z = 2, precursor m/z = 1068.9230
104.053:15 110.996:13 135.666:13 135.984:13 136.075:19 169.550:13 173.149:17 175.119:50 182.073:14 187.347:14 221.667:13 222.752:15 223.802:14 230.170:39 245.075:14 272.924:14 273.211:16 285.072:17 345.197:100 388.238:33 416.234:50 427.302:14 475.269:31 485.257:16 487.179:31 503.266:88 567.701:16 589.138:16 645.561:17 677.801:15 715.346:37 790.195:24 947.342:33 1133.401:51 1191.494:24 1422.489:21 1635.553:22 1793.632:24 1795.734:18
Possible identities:
1) (tmt)-DASPDSSDADEMAEC(mmts)YR	very high
PTMs: a TMT 6/10/11-plex tag on the N-terminus and methylthio (MMTS) blocking on C15
Molecular formula: C81[13C]4H130N21[15N]O36S3
Calculated mass: 2135.8285 Da
Mass error: +1.4 ppm
Explained intensity: 63%
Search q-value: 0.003
Protein: Chloride channel CLIC-like protein 1 (CLCC1, G1SIT0)
Species: Oryctolagus cuniculus
Fragment annotation: [(345.197, "b1"), (503.266, "b3"), (1133.401, "y9"), (175.119, "y1"), (416.234, "b2"), (230.170, "cleaved tag"), (715.346, "b5"), (388.238, "a2"), (947.342, "y7"), (487.179, "y3"), (475.269, "a3"), (1422.489, "y12"), (136.075, "immonium Y"), (485.257, "b3-18"), (104.053, "immonium M"), (245.075, "DE internal")]

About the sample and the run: Biological source: Oryctolagus cuniculus. The sample: strain: New Zealand White; material: left ventricular myocardium; tmt channels: daunorubicin-treated and saline control, 3 animals each. Protein cleavage by trypsin. The spectra come from Q Exactive, and fragmentation was by HCD.